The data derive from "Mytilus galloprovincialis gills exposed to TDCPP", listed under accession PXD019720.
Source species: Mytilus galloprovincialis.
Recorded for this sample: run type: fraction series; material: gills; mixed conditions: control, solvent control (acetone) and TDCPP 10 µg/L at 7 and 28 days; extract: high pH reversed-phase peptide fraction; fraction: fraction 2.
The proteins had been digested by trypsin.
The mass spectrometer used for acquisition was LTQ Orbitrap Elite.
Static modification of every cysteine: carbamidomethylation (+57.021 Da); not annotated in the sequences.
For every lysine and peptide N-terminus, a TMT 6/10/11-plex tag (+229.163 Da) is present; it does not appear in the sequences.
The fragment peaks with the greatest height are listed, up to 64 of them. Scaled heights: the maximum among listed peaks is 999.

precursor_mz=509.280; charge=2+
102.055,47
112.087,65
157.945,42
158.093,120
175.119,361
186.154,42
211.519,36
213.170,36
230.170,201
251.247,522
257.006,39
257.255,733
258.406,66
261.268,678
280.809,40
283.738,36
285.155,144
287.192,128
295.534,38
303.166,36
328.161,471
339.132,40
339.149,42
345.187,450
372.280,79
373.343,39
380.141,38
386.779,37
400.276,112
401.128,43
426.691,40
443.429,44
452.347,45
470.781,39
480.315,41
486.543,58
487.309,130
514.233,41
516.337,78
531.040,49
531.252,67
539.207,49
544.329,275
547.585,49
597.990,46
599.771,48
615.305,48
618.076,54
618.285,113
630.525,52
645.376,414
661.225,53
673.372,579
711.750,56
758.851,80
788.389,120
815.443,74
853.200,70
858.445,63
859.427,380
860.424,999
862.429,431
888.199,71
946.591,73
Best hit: GISGEP(ox)GR - 75%
Fragment ions: 673.372 b5, 328.161 y3-NH3, 345.187 y3, 645.376 a5, 175.119 y1, 544.329 b4, 230.170 cleaved tag, 487.309 b3, 287.192 b1, 158.093 y1-NH3, 618.285 y6, 400.276 b2, 372.280 a2, 516.337 a4, 531.252 y5, 112.087 imm. R-NH3, 102.055 imm. E